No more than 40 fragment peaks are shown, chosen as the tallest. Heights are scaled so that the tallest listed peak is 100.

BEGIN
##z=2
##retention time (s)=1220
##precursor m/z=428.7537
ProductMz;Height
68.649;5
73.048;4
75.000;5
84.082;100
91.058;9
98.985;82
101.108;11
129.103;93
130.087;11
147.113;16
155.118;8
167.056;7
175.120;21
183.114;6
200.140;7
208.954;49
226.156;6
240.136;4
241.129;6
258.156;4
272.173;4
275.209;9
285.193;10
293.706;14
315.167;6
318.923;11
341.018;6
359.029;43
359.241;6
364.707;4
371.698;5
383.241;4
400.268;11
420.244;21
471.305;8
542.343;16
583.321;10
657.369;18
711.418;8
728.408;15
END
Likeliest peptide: KADAAPKR
Reliability: 0.99
Modified residues: none | Precursor error: +0.2 ppm | Share of listed intensity explained: 37% | Cleavages seen: 6 of 7 | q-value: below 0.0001 | Source protein: Large ribosomal subunit protein uL3 (rplC, P60448) | Species: Staphylococcus aureus
Assignments: 84.082 (imm(K-NH3)) | 175.120 (y1) | 420.244 (p-NH3²⁺) | 657.369 (y6) | 542.343 (y5) | 728.408 (y7) | 400.268 (y3) | 101.108 (a1) | 471.305 (y4) | 200.140 (b2) | 315.167 (b3) | 183.114 (b2-NH3) | 364.707 (y7²⁺) | 383.241 (y3-NH3) | 240.136 (int(AAP))

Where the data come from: The material is from Staphylococcus aureus. Sample conditions: material: cytoplasmic proteins; method: label-free nanoLC-MS/MS. Protein digestion was performed with trypsin.